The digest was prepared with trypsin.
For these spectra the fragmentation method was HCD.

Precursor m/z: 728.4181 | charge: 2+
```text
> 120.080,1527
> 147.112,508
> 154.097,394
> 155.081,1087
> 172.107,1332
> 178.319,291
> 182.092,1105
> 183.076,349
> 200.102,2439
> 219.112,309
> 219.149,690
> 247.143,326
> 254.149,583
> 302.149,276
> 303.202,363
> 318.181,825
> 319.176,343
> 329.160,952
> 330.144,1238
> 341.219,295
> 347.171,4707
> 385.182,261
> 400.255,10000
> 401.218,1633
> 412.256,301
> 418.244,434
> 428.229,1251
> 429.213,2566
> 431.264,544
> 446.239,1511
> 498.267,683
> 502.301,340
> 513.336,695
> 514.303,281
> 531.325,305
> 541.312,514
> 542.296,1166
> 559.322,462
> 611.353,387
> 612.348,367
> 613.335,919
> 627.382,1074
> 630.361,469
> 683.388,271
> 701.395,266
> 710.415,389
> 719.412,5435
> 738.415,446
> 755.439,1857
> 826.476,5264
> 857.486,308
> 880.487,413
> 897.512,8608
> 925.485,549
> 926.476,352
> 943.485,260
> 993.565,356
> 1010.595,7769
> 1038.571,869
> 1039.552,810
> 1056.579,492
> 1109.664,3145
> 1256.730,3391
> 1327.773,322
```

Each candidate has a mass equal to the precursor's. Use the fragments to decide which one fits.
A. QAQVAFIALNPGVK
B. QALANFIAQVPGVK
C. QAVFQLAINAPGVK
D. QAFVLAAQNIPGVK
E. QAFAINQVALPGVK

D

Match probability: 99%
Assignments:
* 120.080 = F immonium
* 147.112 = y1
* 155.081 = int(PG)
* 172.107 = a2
* 182.092 = b2-H2O
* 183.076 = b2-NH3
* 200.102 = b2
* 219.112 = int(AF)
* 219.149 = int(FV-CO)
* 247.143 = int(FV)
* 254.149 = int(PGV)
* 303.202 = y3
* 318.181 = int(AFV)
* 319.176 = a3
* 329.160 = b3-H2O
* 330.144 = b3-NH3
* 347.171 = b3
* 385.182 = int(AAQN)
* 400.255 = y4
* 418.244 = a4
* 428.229 = b4-H2O
* 429.213 = b4-NH3
* 431.264 = int(AFVL)
* 446.239 = b4
* 513.336 = y5
* 531.325 = a5
* 541.312 = b5-H2O
* 542.296 = b5-NH3
* 559.322 = b5
* 612.348 = b6-H2O
* 613.335 = b6-NH3
* 627.382 = y6
* 630.361 = b6
* 683.388 = b7-H2O
* 701.395 = b7
* 719.412 = parent-H2O++
* 738.415 = y7-NH3
* 755.439 = y7
* 826.476 = y8
* 880.487 = y9-NH3
* 897.512 = y9
* 925.485 = b9-H2O
* 926.476 = b9-NH3
* 993.565 = y10-NH3
* 1010.595 = y10
* 1038.571 = b10-H2O
* 1039.552 = b10-NH3
* 1056.579 = b10
* 1109.664 = y11
* 1256.730 = y12
* 1327.773 = y13